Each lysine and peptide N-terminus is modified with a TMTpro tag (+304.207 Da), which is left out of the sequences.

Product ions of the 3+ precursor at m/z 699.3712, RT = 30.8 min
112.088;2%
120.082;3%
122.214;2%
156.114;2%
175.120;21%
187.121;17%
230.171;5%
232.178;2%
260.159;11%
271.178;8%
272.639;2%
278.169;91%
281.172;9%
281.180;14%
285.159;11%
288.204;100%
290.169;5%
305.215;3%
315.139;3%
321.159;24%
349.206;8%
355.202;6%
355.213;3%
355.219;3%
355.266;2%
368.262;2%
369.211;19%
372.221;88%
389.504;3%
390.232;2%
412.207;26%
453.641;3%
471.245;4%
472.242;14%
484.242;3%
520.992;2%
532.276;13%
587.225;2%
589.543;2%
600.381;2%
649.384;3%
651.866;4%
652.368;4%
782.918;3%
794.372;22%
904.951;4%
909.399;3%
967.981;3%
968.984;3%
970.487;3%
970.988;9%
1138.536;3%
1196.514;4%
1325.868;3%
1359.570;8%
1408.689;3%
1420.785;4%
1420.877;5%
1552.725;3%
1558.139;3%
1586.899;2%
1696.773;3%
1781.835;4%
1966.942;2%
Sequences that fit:
1) KYTGEDFDEDLR 0.99
Modifications: only the fixed ones
Calculated mass: 2095.0719 Da
Precursor mass error: +9.5 ppm
Matched intensity: 31%
Cleavages seen: 7 of 11
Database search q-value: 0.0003
Protein's organism: Mus musculus
Measured neutral mass: 2095.092 Da
Order not fixed by the main ion series: T3-E5, F7-D8, E9-D10
Annotation:
112.088;2% <immonium R-NH3>
120.082;3% <immonium F>
122.214;2% <n/a>
156.114;2% <n/a>
175.120;21% <y1>
187.121;17% <n/a>
230.171;5% <n/a>
232.178;2% <n/a>
260.159;11% <n/a>
271.178;8% <y2-NH3>
272.639;2% <n/a>
278.169;91% <n/a>
281.172;9% <n/a>
281.180;14% <n/a>
285.159;11% <n/a>
288.204;100% <y2>
290.169;5% <n/a>
305.215;3% <tag ion>
315.139;3% <n/a>
321.159;24% <n/a>
349.206;8% <n/a>
355.202;6% <n/a>
355.213;3% <n/a>
355.219;3% <n/a>
355.266;2% <n/a>
368.262;2% <n/a>
369.211;19% <n/a>
372.221;88% <n/a>
389.504;3% <n/a>
390.232;2% <n/a>
412.207;26% <n/a>
453.641;3% <n/a>
471.245;4% <n/a>
472.242;14% <n/a>
484.242;3% <n/a>
520.992;2% <n/a>
532.276;13% <y4>
587.225;2% <n/a>
589.543;2% <n/a>
600.381;2% <n/a>
649.384;3% <n/a>
651.866;4% <b6++>
652.368;4% <b6++ M+1>
782.918;3% <b8++>
794.372;22% <y6>
904.951;4% <b10++>
909.399;3% <y7>
967.981;3% <n/a>
968.984;3% <n/a>
970.487;3% <n/a>
970.988;9% <n/a>
1138.536;3% <n/a>
1196.514;4% <y10>
1325.868;3% <n/a>
1359.570;8% <y11>
1408.689;3% <n/a>
1420.785;4% <n/a>
1420.877;5% <n/a>
1552.725;3% <n/a>
1558.139;3% <n/a>
1586.899;2% <n/a>
1696.773;3% <n/a>
1781.835;4% <n/a>
1966.942;2% <n/a>

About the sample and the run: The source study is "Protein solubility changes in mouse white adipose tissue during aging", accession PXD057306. Sample organism: Mus musculus. Conditions of this sample: run type: fraction series; material: white adipose tissue; fraction: basic pH reverse phase fraction 19. The digestion used trypsin. Peptides were fragmented with HCD and the spectra were recorded on Q Exactive HF.